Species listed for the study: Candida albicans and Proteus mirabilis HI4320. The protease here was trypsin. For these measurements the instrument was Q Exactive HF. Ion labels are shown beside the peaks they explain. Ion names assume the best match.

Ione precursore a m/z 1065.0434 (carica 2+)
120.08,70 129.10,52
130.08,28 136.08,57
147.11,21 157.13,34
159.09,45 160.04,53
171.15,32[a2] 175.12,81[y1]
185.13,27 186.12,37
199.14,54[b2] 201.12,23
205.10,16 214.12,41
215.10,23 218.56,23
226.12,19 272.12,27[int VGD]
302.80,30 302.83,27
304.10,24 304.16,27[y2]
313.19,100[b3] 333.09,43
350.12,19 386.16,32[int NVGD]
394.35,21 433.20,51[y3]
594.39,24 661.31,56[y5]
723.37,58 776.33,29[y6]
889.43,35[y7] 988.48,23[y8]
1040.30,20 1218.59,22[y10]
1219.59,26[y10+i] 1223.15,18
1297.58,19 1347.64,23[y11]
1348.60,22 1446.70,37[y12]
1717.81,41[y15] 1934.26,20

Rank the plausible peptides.
VVNVGDVVEVMVLDIDEER
Confidence: near certain

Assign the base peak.
Assignment for m/z 313.19: b3, i.e. the first 3 residues (VVN), charge 1+.